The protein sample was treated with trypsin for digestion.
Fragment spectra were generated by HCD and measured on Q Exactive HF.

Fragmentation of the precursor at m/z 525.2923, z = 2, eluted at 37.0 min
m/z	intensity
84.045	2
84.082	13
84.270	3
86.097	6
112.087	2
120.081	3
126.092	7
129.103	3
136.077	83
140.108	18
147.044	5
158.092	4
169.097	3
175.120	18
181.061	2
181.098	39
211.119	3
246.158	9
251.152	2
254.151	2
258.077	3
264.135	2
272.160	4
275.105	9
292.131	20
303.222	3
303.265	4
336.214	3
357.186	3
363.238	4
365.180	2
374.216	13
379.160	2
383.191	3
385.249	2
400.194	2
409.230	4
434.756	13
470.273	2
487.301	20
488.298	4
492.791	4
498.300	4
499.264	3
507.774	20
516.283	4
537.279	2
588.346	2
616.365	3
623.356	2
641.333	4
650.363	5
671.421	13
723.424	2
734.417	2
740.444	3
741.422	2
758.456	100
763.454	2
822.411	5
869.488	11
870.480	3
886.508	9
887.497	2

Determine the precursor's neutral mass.
1048.570 Da, i.e. (m/z − 1.00728) × 2.

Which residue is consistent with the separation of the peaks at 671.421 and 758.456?
The gap equals 87.035 and corresponds to serine (S), which has a residue mass of 87.032.

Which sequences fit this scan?
YQSK(prop)LQAR
Assignment confidence: 90%
Other contenders: n/a

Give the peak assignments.
- y6, 758.456
- immonium Y, 136.077
- b2, 292.131
- y4, 487.301
- y1, 175.120
- y5, 671.421
- y7-H2O^2, 434.756
- y3, 374.216
- y7-NH3, 869.488
- y2, 246.158
- b2-NH3, 275.105
- y7, 886.508
- immonium L/I, 86.097
- prec-H2O^2, 516.283
- y1-NH3, 158.092
- internal SK(prop), 272.160
- y3-NH3, 357.186
- y6-H2O, 740.444
- y5^2, 336.214
- y4-NH3, 470.273
- immonium R-NH3, 112.087
- internal SK(prop)L, 385.249
- immonium Q-NH3, 84.045
- b3, 379.160
- y6-NH3, 741.422
- a2, 264.135
- internal SK(prop)-H2O, 254.151

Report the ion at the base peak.
m/z 758.456 is identified as y6, representing the last 6 residues (SKLQAR), charge 1+.

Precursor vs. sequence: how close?
m/z (calc) = 525.2905; error = +3.3 ppm.

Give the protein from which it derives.
Nucleoporin NUP35 (NUP35, Q8NFH5), residues 215 to 222.

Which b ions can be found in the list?
b2 and b3.